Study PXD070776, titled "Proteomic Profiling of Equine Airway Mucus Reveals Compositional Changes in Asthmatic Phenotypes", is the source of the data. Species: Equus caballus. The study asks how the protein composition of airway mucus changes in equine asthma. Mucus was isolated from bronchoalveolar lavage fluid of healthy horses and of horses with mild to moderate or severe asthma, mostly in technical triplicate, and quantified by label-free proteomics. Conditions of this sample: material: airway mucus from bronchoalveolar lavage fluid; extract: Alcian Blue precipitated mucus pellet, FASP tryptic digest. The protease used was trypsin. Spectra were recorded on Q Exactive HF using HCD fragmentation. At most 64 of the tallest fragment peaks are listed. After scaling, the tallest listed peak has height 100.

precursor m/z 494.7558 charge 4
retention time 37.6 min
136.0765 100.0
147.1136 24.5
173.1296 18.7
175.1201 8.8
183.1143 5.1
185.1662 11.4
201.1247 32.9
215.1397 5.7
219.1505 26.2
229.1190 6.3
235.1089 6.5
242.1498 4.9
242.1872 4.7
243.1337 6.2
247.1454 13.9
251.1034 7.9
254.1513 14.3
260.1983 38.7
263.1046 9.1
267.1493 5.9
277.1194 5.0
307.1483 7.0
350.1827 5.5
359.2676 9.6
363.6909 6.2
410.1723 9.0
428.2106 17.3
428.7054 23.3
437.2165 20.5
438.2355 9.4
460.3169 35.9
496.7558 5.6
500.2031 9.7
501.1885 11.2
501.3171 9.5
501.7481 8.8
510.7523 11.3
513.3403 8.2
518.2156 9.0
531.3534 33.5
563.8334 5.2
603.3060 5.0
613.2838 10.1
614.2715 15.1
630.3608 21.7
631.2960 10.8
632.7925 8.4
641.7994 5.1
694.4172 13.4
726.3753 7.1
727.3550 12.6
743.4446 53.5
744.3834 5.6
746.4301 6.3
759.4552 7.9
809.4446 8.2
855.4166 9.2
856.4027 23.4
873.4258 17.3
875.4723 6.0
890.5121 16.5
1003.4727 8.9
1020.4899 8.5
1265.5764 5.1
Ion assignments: 136.0765 (imm. Y); 147.1136 (y(1)); 173.1296 (TV-CO internal); 183.1143 (TV-H2O internal); 201.1247 (TV internal); 215.1397 (IE-CO internal); 235.1089 (YA internal); 242.1872 (y(2)-H2O); 243.1337 (IE internal); 260.1983 (y(2)); 263.1046 (FD internal); 277.1194 (EF internal); 307.1483 (b(5)-H2O^2); 359.2676 (y(3)); 363.6909 (b(6)-H2O^2); 410.1723 (FFD internal); 428.2106 (b(7)-H2O^2); 428.7054 (b(7)-NH3^2); 437.2165 (b(7)^2); 460.3169 (y(4)); 500.2031 (b(4)-H2O); 501.1885 (b(4)-NH3); 501.7481 (b(8)-H2O^2); 510.7523 (b(8)^2); 513.3403 (y(5)-H2O); 518.2156 (b(4)); 531.3534 (y(5)); 603.3060 (a(5)); 613.2838 (b(5)-H2O); 614.2715 (b(5)-NH3); 631.2960 (b(5)); 632.7925 (b(10)-H2O^2); 641.7994 (b(10)^2); 694.4172 (y(6)); 726.3753 (b(6)-H2O); 727.3550 (b(6)-NH3); 744.3834 (b(6)); 809.4446 (y(7)); 855.4166 (b(7)-H2O); 856.4027 (b(7)-NH3); 873.4258 (b(7)); 1003.4727 (b(8)-NH3); 1020.4899 (b(8)); 1265.5764 (b(10)-NH3)
Sequence: QHDHIIEFFDYATVLK
Confidence in the match: 99%
Elemental formula: C93H134N22O26 | Calculated mass: 1974.9840 Da | Precursor mass error: +5.1 ppm | Share of listed intensity explained: 73% | Bonds covered: 12 of 15 | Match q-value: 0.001 | From protein: CD109 antigen (CD109, A0A3Q2H3X2) | Residues: 421-436 | Taxon: Equus caballus | Stretches of unproven order: Q1-H4